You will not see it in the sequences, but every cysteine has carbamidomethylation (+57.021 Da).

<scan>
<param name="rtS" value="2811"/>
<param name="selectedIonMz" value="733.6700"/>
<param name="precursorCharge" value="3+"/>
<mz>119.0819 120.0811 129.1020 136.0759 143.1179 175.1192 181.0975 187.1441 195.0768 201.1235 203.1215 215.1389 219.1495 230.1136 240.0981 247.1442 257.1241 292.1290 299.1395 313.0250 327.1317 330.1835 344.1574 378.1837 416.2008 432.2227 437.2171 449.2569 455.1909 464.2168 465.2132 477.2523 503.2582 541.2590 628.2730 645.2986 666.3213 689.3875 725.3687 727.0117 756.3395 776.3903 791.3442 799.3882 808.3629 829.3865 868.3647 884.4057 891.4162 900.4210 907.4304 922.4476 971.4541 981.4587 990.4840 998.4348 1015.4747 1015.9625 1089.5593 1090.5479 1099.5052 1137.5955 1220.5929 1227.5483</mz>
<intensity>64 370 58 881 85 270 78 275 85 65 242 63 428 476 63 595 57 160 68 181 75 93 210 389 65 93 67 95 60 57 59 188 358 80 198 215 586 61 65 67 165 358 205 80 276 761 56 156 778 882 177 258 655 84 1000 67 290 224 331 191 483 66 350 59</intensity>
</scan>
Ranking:
* TQNPGFYYQQAAYYAQER picked at isotope +1 (confidence 90%)
Modified residues: none
Matched intensity: 49%
Protein match: Trafficking protein particle complex subunit 11 (TRAPPC11, Q7Z392)
Position in protein: 343-360
Taxon: Homo sapiens
Fragment assignments: 900.4210 -> y7, 136.0759 -> Imm-Y, 829.3865 -> y6, 971.4541 -> y8, 666.3213 -> y5, 1099.5052 -> p²⁺, 230.1136 -> b2, 120.0811 -> Imm-F, 503.2582 -> y4, 808.3629 -> b7, 175.1192 -> y1, 645.2986 -> b6, 344.1574 -> b3, 791.3442 -> b7-NH3, 628.2730 -> b6-NH3, 756.3395 -> internal-PGFYYQ, 292.1290 -> internal-YQ, 432.2227 -> y3, 541.2590 -> y9-H2O²⁺, 327.1317 -> b3-NH3, 455.1909 -> internal-YYQ, 465.2132 -> internal-PGFY, 1227.5483 -> b10, 257.1241 -> internal-QQ

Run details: Sample species: Homo sapiens. How were the ions fragmented? By HCD.